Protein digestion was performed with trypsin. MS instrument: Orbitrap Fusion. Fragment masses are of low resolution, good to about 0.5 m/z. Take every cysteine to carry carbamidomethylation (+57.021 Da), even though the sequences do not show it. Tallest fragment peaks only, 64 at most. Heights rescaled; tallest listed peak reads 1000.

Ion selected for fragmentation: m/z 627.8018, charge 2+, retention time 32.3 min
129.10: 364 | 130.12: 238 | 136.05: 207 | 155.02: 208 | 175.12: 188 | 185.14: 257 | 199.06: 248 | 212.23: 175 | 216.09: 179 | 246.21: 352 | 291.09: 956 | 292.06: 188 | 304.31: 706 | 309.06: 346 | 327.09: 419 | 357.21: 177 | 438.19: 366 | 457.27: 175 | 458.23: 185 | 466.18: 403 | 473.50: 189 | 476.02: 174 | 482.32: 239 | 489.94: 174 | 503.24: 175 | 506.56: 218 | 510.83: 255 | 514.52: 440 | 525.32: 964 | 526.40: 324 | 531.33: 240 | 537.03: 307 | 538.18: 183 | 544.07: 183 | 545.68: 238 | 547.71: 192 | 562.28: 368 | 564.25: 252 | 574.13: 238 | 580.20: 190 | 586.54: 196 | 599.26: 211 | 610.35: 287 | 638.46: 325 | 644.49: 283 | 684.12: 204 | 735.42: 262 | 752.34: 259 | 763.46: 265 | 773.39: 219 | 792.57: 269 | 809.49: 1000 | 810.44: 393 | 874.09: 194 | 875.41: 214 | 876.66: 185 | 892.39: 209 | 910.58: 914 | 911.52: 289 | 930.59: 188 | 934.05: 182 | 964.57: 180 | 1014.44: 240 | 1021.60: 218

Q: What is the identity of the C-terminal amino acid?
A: It is lysine (K).

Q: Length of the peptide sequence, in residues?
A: The peptide has 12 residues.

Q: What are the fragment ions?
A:
ion	m/z
y3 +SGK	291.09
y4 +F	438.19
y5 +S	525.32
y6 +L	638.46
y7 +N	752.34
y8 +G	809.49
y9 +T	910.58
b5	503.24
b9	964.57
y1-H2O	129.10
y7-NH3	735.42
b2-H2O	199.06
b3-H2O	327.09
b6-H2O	599.26
y5 iso1	526.40
y8 iso1	810.44
y9 iso1	911.52

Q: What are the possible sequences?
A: ESQTGNLSFSGK
Match confidence: high, 99%

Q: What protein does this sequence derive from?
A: protein-histidine N-methyltransferase (AT9943_LOCUS15525, A0A7G2F043), residues 105 to 116; the same sequence is also encoded elsewhere (other genes: 4).

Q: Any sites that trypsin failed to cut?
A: Count: 0.

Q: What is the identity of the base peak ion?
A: The m/z 809.49 peak is y8, meaning the last 8 residues (GNLSFSGK), charge 1+.

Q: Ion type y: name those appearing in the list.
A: y3, y4, y5, y6, y7, y8 and y9.